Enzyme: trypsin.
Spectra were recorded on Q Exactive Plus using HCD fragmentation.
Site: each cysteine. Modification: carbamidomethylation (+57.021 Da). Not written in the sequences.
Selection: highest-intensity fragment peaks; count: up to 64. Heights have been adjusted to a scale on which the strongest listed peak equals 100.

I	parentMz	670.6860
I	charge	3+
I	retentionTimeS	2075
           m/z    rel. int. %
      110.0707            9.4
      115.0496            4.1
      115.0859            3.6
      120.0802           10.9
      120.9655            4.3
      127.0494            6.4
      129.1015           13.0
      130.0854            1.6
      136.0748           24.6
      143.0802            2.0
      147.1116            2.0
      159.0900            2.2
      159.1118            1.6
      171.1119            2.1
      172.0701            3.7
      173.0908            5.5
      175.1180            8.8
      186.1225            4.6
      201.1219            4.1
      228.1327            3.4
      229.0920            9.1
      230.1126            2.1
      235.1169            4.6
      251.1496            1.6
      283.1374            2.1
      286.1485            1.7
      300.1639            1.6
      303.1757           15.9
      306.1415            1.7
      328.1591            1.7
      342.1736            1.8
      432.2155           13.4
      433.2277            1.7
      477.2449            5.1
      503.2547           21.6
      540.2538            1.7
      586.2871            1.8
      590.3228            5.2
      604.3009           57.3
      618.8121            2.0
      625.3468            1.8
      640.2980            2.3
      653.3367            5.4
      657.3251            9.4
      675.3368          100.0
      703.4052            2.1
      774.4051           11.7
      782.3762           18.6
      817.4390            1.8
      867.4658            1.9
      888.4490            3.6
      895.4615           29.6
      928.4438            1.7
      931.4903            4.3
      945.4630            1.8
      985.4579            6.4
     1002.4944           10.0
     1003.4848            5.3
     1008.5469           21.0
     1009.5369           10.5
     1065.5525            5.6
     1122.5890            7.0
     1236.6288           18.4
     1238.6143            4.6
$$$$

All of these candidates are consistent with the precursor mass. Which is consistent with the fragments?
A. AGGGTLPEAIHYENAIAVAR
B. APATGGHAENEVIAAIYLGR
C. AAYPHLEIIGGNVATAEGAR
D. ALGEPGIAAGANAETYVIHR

The answer is C. Matched b and y ion counts: 2 for A, 1 for B, 20 for C and 1 for D.

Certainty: secure
Interpreted peaks: H immonium at 110.0707, int GG at 115.0496, a2 at 115.0859, Y immonium at 136.0748, b2 at 143.0802, int IG at 171.1119, int GN at 172.0701, int AT at 173.0908, y1 at 175.1180, int IGG at 228.1327, int GGN at 229.0920, int PH at 235.1169, int HL at 251.1496, y3-NH3 at 286.1485, y3 at 303.1757, b3 at 306.1415, int GGNV at 328.1591, int IGGN at 342.1736, y4 at 432.2155, int PHLE at 477.2449, y5 at 503.2547, b5 at 540.2538, y6-H2O at 586.2871, int PHLEI at 590.3228, y6 at 604.3009, b12++ at 618.8121, b6 at 653.3367, y7-H2O at 657.3251, y7 at 675.3368, int PHLEII at 703.4052, y8 at 774.4051, b7 at 782.3762, a8 at 867.4658, y9 at 888.4490, b8 at 895.4615, y10-NH3 at 928.4438, y10 at 945.4630, y11-NH3 at 985.4579, y11 at 1002.4944, b9 at 1008.5469, b11 at 1122.5890, b12 at 1236.6288